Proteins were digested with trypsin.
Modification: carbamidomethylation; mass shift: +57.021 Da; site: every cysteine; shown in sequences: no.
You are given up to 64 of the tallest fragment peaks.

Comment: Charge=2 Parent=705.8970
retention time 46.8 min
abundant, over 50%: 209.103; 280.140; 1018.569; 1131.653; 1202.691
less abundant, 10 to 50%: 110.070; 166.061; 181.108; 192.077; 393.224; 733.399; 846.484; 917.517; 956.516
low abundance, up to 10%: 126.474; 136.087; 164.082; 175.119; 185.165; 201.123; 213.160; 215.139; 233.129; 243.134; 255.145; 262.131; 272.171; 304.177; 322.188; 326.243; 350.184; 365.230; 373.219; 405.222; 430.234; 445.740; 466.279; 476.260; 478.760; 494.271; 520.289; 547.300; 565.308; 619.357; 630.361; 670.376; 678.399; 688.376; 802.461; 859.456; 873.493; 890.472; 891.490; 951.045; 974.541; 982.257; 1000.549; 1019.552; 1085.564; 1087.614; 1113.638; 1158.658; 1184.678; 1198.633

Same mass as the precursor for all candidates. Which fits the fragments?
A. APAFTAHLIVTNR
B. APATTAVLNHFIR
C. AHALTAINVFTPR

Answer: C (AHALTAINVFTPR).

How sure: confident, 99%
Interpreted peaks: 175.119 (y1), 272.171 (y2), 373.219 (y3), 520.289 (y4), 619.357 (y5), 733.399 (y6), 846.484 (y7), 917.517 (y8), 1018.569 (y9), 1131.653 (y10), 1202.691 (y11), 670.376 (y12++), 209.103 (b2), 280.140 (b3), 393.224 (b4), 494.271 (b5), 565.308 (b6), 678.399 (b7), 255.145 (y2-NH3), 1000.549 (y9-H2O), 1113.638 (y10-H2O), 1184.678 (y11-H2O), 262.131 (b3-H2O), 476.260 (b5-H2O), 547.300 (b6-H2O), 873.493 (b9-H2O), 181.108 (a2), 365.230 (a4), 466.279 (a5), 215.139 (int(LT)), 322.188 (int(HAL)), 110.070 (imm H)